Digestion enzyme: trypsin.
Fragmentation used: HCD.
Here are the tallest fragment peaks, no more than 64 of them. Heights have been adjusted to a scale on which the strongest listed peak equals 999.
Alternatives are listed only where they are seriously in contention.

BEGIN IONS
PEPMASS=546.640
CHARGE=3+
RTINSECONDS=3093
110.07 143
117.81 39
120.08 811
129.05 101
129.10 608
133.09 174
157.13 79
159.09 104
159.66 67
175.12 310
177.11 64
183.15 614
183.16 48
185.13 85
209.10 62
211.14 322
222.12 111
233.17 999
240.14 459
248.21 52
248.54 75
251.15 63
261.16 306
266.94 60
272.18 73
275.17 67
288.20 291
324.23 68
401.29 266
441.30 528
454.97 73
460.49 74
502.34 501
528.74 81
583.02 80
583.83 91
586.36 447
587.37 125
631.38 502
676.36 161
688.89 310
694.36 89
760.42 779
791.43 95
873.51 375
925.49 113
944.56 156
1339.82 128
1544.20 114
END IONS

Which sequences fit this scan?
EKWIHALEETILR (confidence 0.99)

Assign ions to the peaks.
110.07 [imm. H]; 159.09 [imm. W]; 175.12 [y1]; 240.14 [b2-H2O]; 288.20 [y2]; 401.29 [y3]; 502.34 [y4]; 631.38 [y5]; 676.36 [b5-H2O]; 760.42 [y6]; 873.51 [y7]

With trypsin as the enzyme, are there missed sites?
Cleavage did not occur after K2; the total is 1.